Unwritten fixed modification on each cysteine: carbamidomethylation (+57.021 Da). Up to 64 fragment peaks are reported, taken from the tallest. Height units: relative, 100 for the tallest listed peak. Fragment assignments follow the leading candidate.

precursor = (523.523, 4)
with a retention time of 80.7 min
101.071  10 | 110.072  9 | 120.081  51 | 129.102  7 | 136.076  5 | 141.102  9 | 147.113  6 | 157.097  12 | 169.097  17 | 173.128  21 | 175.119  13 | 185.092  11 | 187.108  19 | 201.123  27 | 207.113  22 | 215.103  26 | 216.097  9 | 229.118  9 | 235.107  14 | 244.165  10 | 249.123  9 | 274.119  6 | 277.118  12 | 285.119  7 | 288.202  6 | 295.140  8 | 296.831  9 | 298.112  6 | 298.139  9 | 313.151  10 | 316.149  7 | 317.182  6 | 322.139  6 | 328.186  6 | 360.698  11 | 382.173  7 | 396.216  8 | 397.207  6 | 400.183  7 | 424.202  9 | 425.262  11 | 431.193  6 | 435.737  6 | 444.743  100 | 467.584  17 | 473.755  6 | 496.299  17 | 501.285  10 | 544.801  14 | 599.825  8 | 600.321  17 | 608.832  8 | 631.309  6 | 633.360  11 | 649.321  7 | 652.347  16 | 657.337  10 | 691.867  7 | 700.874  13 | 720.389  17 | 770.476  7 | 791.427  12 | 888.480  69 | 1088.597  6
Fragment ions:
ion	m/z
y1 +R	175.119
y2 +L	288.202
y3 +H	425.262
y4 +A	496.299
y5 +H	633.360
y5++	317.182
y6 +S	720.389
y6++	360.698
y7 +A	791.427
y7++	396.216
y8 +P	888.480
y8++	444.743
y8+++	296.831
y9++ +L	501.285
y10 +S	1088.597
y10++	544.801
y11++ +Q	608.832
y12++ +S	652.347
y13++ +P	700.874
y13+++	467.584
y8-H2O++	435.737
y11-H2O++	599.825
y11-NH3++	600.321
y13-H2O++	691.867
a2	229.118
int. PA-CO	141.102
int. SP-CO	157.097
int. PA	169.097
int. LS-CO	173.128
int. SP	185.092
int. LS	201.123
int. SF-CO	207.113
int. SQ	216.097
int. SF	235.107
int. PSQ-H2O	295.140
int. DLS-H2O	298.139
int. PSQ	313.151
int. DLS	316.149
int. SFS	322.139
int. SPSQ	400.183
Imm-Q	101.071
Imm-H	110.072
Imm-F	120.081
Top candidate: [Acetyl]-VDLSFSPSQSLPASHAHLR, secure
Modifications: acetylation on the N-terminus | Elemental formula: C92H143N27O29 | Explained intensity: 79% | Backbone bonds with an ion: 13 of 18 | From protein: Alpha-2-macroglobulin (A2M, P01023) | Residues: 568-586 | Taxon: Homo sapiens | Order taken from the database: V1-S6

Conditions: The material is from Homo sapiens. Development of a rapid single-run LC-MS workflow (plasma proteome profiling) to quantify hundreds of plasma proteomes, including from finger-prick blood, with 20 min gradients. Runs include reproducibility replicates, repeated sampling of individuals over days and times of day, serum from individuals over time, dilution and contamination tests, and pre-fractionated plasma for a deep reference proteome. Plasma or serum proteins digested (trypsin) in an automatable workflow; some samples depleted and fractionated by basic reversed-phase; single-run 20 min gradient LC-MS/MS on Q Exactive instruments with label-free quantification. Conditions of this sample: extract: depleted plasma, basic reversed-phase peptide fraction; fraction: 3. enzyme=trypsin. Fragmentation method: HCD.